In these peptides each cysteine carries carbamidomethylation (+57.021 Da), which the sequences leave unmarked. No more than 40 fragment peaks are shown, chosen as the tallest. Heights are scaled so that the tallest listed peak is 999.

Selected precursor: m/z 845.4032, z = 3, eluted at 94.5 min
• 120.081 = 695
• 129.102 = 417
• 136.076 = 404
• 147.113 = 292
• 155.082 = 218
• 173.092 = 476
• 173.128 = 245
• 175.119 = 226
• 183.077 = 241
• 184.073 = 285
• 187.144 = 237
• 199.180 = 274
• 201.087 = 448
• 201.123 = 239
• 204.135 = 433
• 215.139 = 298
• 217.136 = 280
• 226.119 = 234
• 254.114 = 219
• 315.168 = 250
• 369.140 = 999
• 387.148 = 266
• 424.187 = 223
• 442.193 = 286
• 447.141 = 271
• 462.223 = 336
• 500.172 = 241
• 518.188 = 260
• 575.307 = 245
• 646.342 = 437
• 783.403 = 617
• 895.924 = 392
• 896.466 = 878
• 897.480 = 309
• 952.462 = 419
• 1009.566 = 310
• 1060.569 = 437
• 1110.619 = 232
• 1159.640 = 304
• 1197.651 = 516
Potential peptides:
  EAADMILTDDDFSTILHAIEEGK - 99%
Mods: none; Molecular formula: C109H172N26O41S; Theoretical neutral mass: 2533.1894 Da; Error: -0.6 ppm; Explained intensity: 64%; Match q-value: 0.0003; Neutral mass: 2533.188 Da; Order not fixed by the main ion series: E1-A2, A3-D4, T8-F12
Annotated peaks:
• 120.081 = 695 imm(F)
• 129.102 = 417 y1-H2O
• 136.076 = 404 unassigned
• 147.113 = 292 y1
• 155.082 = 218 unassigned
• 173.092 = 476 a2
• 173.128 = 245 unassigned
• 175.119 = 226 unassigned
• 183.077 = 241 b2-H2O
• 184.073 = 285 unassigned
• 187.144 = 237 LT-CO internal
• 199.180 = 274 unassigned
• 201.087 = 448 b2
• 201.123 = 239 unassigned
• 204.135 = 433 y2
• 215.139 = 298 LT internal
• 217.136 = 280 unassigned
• 226.119 = 234 unassigned
• 254.114 = 219 b3-H2O
• 315.168 = 250 y3-H2O
• 369.140 = 999 b4-H2O
• 387.148 = 266 b4
• 424.187 = 223 unassigned
• 442.193 = 286 unassigned
• 447.141 = 271 unassigned
• 462.223 = 336 y4
• 500.172 = 241 b5-H2O
• 518.188 = 260 b5
• 575.307 = 245 y5
• 646.342 = 437 y6
• 783.403 = 617 y7
• 895.924 = 392 y16 2+
• 896.466 = 878 unassigned
• 897.480 = 309 unassigned
• 952.462 = 419 y17 2+
• 1009.566 = 310 y9
• 1060.569 = 437 unassigned
• 1110.619 = 232 y10
• 1159.640 = 304 unassigned
• 1197.651 = 516 y11

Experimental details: The sample was obtained from Sporothrix sp. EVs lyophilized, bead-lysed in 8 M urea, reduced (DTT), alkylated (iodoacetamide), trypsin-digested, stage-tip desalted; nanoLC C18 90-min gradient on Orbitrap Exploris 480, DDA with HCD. Enzyme used for proteolysis: trypsin. Spectra from Orbitrap Exploris 480, fragmentation method HCD.